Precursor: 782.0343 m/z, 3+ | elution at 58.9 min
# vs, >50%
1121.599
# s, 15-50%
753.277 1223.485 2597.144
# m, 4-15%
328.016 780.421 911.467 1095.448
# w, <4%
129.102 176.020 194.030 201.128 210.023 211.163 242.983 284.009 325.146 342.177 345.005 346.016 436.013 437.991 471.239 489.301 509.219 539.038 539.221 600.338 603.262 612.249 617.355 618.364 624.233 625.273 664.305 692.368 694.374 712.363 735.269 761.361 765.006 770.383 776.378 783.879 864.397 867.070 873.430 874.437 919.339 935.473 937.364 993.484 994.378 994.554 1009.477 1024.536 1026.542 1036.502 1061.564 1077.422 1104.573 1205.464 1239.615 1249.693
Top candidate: GHNEADEPSGTQPLMYQQITK
Assignment confidence: 0.50
Other contenders: GHNEADEPSGTQPIMYQQITK - 0.50
Leucine and isoleucine cannot be told apart here.
Precursor neutral mass: 2343.081 Da
Ion assignments for the first candidate: y_4 489.301, y_5 617.355, y_6 780.421, y_7 911.467, y_8 1024.536, y_9 1121.599, b_5 509.219, b_6 624.233, b_7 753.277, b_9 937.364, b_10 994.378, b_11 1095.448, b_12 1223.485, b_12^2 612.249, y_1-H2O 129.102, y_5-NH3 600.338, y_9-NH3 1104.573, y_18-H2O^2 1009.477, b_7-H2O 735.269, b_9-H2O 919.339, b_11-H2O 1077.422, b_11-H2O^2 539.221, b_12-H2O 1205.464, int. PLMYQQ 761.361

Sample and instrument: The analysed material came from Pseudomonas fluorescens. Cultures grown 24 h in BHI broth, pelleted; whole-cell lysates urea-denatured, cysteines alkylated with iodoacetamide, trypsin digested; nanoLC-MS/MS on TripleTOF 6600 with information-dependent acquisition, ProteinPilot search against UniProt P. fluorescens. Experimental condition: material: cells; medium: BHI broth; time: 24 h growth; extract: whole-cell lysate, tryptic digest. The peptides result from digestion with trypsin. Instrument | TripleTOF 6600.